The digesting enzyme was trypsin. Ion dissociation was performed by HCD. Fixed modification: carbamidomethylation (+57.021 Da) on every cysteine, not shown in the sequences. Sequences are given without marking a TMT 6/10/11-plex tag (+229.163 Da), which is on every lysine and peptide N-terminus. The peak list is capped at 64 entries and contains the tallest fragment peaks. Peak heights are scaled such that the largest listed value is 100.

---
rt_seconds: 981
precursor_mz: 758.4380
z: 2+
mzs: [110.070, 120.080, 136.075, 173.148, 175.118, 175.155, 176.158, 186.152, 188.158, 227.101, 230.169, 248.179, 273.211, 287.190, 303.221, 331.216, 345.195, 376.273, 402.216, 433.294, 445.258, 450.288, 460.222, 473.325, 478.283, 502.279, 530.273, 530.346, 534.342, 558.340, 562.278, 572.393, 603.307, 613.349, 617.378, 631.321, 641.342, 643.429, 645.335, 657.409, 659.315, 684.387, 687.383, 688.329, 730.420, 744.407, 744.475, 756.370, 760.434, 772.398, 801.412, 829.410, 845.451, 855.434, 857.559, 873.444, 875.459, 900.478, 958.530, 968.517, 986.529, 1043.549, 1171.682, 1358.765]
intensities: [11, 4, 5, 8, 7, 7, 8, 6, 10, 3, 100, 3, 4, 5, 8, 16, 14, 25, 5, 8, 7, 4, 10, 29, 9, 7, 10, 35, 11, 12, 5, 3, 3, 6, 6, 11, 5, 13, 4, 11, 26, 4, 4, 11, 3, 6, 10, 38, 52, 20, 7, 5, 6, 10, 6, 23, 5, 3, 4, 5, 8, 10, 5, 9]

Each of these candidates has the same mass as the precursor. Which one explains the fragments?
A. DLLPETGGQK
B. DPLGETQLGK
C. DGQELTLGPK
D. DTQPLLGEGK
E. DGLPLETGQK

C, peptide DGQELTLGPK. Matched b and y ions by option: 3 for A, 4 for B, 15 for C, 4 for D and 4 for E.

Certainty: very high
Fragment assignments: 230.169 = intact tag, 345.195 = b1, 376.273 = y1, 402.216 = b2, 473.325 = y2, 502.279 = a3, 530.273 = b3, 530.346 = y3, 631.321 = a4, 643.429 = y4, 659.315 = b4, 744.407 = a5, 744.475 = y5, 772.398 = b5, 845.451 = a6, 855.434 = b6-H2O, 857.559 = y6, 873.444 = b6, 958.530 = a7, 968.517 = b7-H2O, 986.529 = b7, 1043.549 = b8, 1171.682 = y9